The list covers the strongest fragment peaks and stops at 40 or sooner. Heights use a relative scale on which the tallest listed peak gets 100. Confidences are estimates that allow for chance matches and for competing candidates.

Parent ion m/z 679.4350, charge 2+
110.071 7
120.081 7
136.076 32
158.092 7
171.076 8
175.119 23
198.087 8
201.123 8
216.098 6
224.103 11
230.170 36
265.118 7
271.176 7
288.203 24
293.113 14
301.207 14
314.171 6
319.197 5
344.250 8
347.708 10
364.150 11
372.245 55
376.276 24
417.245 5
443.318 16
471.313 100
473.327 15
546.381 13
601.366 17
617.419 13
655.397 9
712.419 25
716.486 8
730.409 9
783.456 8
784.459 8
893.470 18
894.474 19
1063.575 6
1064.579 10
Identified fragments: 198.087 = b2-H2O, 216.098 = b2, 230.170 = tag ion, 376.276 = y1, 546.381 = y3, 617.419 = y4, 716.486 = y5
Candidate: NTISLLVAGLK[TMT6plex]
ID confidence: probable
Calculated monoisotopic mass: 1356.8543 Da
Precursor mass error: +0.8 ppm
Matched intensity: 17%
Backbone bonds with an ion: 5 of 10

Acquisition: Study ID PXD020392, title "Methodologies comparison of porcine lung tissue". Origin (species): Sus scrofa domesticus. Sample conditions: material: lung tissue; tmt mix: control and hydrogen sulfide inhalation lung samples; fraction: fraction 4. Proteolytic enzyme: trypsin. The measurements used Orbitrap Fusion Lumos as the mass spectrometer and HCD for fragmentation.